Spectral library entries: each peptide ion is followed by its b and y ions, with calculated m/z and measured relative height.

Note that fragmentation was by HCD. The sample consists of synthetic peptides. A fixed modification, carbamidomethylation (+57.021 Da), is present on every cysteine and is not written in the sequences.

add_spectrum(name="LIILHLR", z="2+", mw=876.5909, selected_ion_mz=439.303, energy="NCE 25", ms2={175.1190: (4, "y1"), 227.1754: (41, "b2"), 269.6766: (3, "y4 2+"), 288.2030: (4, "y2"), 326.2187: (40, "y5 2+"), 340.2595: (9, "b3"), 382.7607: (16, "y6 2+"), 425.2619: (23, "y3"), 538.3460: (38, "y4"), 590.4025: (1, "b5"), 651.4301: (100, "y5"), 764.5141: (7, "y6")})

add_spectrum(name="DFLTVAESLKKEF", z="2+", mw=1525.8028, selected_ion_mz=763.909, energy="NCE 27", ms2={166.0863: (18, "y1"), 263.1026: (85, "b2"), 295.1288: (10, "y2"), 376.1867: (46, "b3"), 423.2238: (38, "y3"), 476.2609: (4, "y8 2+"), 477.2344: (50, "b4"), 525.7951: (9, "y9 2+"), 551.3188: (20, "y4"), 576.3190: (50, "y10 2+"), 632.8610: (53, "y11 2+"), 647.3399: (12, "b6"), 664.4028: (7, "y5"), 681.3692: (67, "b12 2+"), 706.3952: (35, "y12 2+"), 751.4349: (33, "y6"), 776.3825: (6, "b7"), 863.4146: (6, "b8"), 880.4775: (33, "y7"), 951.5146: (100, "y8"), 1050.5830: (46, "y9"), 1151.6306: (54, "y10"), 1232.6885: (18, "b11"), 1264.7147: (8, "y11")})

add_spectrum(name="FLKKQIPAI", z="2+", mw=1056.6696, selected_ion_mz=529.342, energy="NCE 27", ms2={132.1019: (7, "y1"), 203.1390: (5, "y2"), 261.1598: (21, "b2"), 300.1918: (100, "y3"), 379.7498: (4, "b6 2+"), 389.2547: (2, "b3"), 399.2658: (24, "y7 2+"), 413.2758: (6, "y4"), 428.2762: (15, "b7 2+"), 455.8078: (18, "y8 2+"), 463.7947: (61, "b8 2+"), 517.3497: (4, "b4"), 645.4083: (13, "b5"), 669.4294: (14, "y6"), 758.4923: (80, "b6"), 797.5244: (40, "y7"), 855.5451: (2, "b7"), 910.6084: (4, "y8"), 926.5822: (9, "b8")})

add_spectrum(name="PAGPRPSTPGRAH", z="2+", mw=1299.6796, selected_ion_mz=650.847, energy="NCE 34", ms2={156.0768: (46, "y1"), 169.0972: (13, "b2"), 226.1186: (11, "b3"), 227.1139: (26, "y2"), 411.7145: (6, "y8 2+"), 479.2725: (31, "b5"), 489.7650: (8, "y9 2+"), 537.2892: (20, "y5"), 537.7938: (100, "b11 2+"), 538.2914: (50, "y10 2+"), 566.8021: (6, "y11 2+"), 573.3123: (34, "b12 2+"), 602.3207: (5, "y12 2+"), 638.3369: (8, "y6"), 764.4050: (17, "b8"), 822.4217: (73, "y8"), 918.4792: (10, "b10"), 978.5228: (7, "y9")})

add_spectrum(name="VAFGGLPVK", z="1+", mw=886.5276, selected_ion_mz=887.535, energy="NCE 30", ms2={147.1128: (13, "y1"), 171.1128: (2, "b2"), 246.1812: (5, "y2"), 343.2340: (100, "y3"), 375.2027: (4, "b4"), 432.2242: (7, "b5"), 456.3181: (6, "y4"), 513.3395: (4, "y5"), 545.3082: (9, "b6"), 570.3610: (8, "y6"), 642.3610: (4, "b7"), 717.4294: (10, "y7"), 741.4294: (4, "b8"), 788.4665: (3, "y8")})

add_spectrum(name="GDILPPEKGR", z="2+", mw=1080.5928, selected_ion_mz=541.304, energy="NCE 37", ms2={173.0557: (2, "b2"), 175.1190: (8, "y1"), 232.1404: (1, "y2"), 286.1397: (29, "b3"), 293.6690: (11, "y5 2+"), 342.1954: (38, "y6 2+"), 360.2354: (9, "y3"), 489.2780: (4, "y4"), 586.3307: (27, "y5"), 683.3835: (100, "y6"), 796.4676: (9, "y7"), 909.5516: (1, "y8")})

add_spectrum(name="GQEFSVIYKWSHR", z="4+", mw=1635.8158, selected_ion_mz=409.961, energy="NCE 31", ms2={175.1190: (19, "y1"), 186.0873: (22, "b2"), 312.1779: (8, "y2"), 315.1299: (5, "b3"), 330.5154: (2, "y7 3+"), 357.1957: (29, "y5 2+"), 399.2099: (34, "y3"), 438.7274: (54, "y6 2+"), 495.2694: (55, "y7 2+"), 544.8036: (16, "y8 2+"), 549.2303: (2, "b5"), 585.2892: (100, "y4"), 588.3196: (27, "y9 2+"), 661.8538: (5, "y10 2+"), 713.3842: (38, "y5"), 876.4475: (30, "y6"), 989.5316: (6, "y7")})

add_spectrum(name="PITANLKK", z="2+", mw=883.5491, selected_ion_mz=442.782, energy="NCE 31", ms2={147.1128: (15, "y1"), 211.1441: (25, "b2"), 275.2078: (12, "y2"), 312.1918: (7, "b3"), 388.2918: (5, "y3"), 394.2554: (1, "y7 2+"), 497.2718: (6, "b5"), 502.3347: (5, "y4"), 573.3719: (10, "y5"), 610.3559: (4, "b6"), 674.4196: (100, "y6"), 738.4509: (2, "b7"), 787.5036: (32, "y7")})

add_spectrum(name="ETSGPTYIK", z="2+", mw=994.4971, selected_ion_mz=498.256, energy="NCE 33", ms2={147.1128: (69, "y1"), 231.0975: (9, "b2"), 260.1969: (34, "y2"), 311.1840: (62, "y5 2+"), 339.6947: (9, "y6 2+"), 423.2602: (36, "y3"), 524.3079: (27, "y4"), 621.3607: (78, "y5"), 678.3821: (81, "y6"), 765.4141: (100, "y7"), 866.4618: (11, "y8")})

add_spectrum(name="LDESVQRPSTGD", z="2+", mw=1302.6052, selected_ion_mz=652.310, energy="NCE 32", ms2={134.0448: (19, "y1"), 191.0663: (12, "y2"), 229.1183: (96, "b2"), 292.1139: (12, "y3"), 445.1929: (19, "b4"), 476.1987: (42, "y5"), 632.2998: (47, "y6"), 672.3199: (20, "b6"), 760.3584: (89, "y7"), 828.4210: (22, "b7"), 859.4268: (57, "y8"), 946.4589: (100, "y9"), 1075.5015: (55, "y10"), 1190.5284: (38, "y11")})